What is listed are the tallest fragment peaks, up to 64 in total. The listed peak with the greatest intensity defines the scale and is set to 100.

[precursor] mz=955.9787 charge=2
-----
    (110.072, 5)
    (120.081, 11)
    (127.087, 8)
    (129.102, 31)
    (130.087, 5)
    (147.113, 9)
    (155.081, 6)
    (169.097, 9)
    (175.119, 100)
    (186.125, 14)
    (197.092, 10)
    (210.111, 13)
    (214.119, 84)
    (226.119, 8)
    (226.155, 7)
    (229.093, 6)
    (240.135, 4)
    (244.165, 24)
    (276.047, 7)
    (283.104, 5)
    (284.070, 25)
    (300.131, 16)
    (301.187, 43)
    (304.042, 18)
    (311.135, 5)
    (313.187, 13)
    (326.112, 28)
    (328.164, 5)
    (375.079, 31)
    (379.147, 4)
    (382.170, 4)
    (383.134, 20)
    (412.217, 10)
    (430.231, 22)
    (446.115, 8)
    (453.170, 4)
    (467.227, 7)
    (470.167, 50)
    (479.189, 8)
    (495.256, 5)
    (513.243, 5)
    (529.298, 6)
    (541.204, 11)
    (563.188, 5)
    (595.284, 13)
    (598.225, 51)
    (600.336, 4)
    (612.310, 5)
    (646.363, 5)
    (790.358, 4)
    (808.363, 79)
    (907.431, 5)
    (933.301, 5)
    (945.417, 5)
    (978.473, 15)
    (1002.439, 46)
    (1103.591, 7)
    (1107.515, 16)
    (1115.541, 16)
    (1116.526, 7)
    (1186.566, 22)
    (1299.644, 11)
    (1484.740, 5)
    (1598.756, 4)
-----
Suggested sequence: VNVNGGAIAIGHPIGASGC(triox)R (confidence 90%)
Modified residues: trioxidation on C19
Molecular formula: C78H131N27O27S
Error: +0.0 ppm
Explained intensity: 60%
Backbone bonds with an ion: 14 of 19
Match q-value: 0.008
Protein's organism: Cupriavidus necator
Assigned peaks:
110.072,imm. H
175.119,y1
186.125,a2
197.092,b2-NH3
214.119,b2
229.093,internal NGG
300.131,internal NGGA
313.187,b3
326.112,y2
328.164,internal NVN
383.134,y3
467.227,b5-NH3
470.167,y4
541.204,y5
595.284,b7-NH3
598.225,y6
612.310,b7
790.358,y8-H2O
808.363,y8
945.417,y9
1002.439,y10
1103.591,b12
1186.566,y12
1299.644,y13
1484.740,y16
1598.756,y17

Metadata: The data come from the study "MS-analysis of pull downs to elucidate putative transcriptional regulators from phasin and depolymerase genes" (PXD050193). The sample was obtained from Cupriavidus necator H16. Promoter pull-down assays with crude protein extracts of a Ralstonia eutropha (Cupriavidus necator) H16-derived PHA copolymer-producing strain were used to find putative transcriptional regulators of the phasin gene phaP1 and the depolymerase genes phaZ3 and phaZ5. Extracts came from the growth phase (24 h, basal PHA) and the PHA-accumulation phase (72 h) on canola oil. The sample: strain: Re2058/pCB113 (derived from H16); material: promoter pull-down eluate from crude protein extract; medium: mineral salts medium with canola oil and urea; treatment: promoter DNA pull-down. Proteins were subjected to digestion with trypsin. Instrument = Q Exactive HF. The software merged each recognised isotope cluster into one peak at charge 1.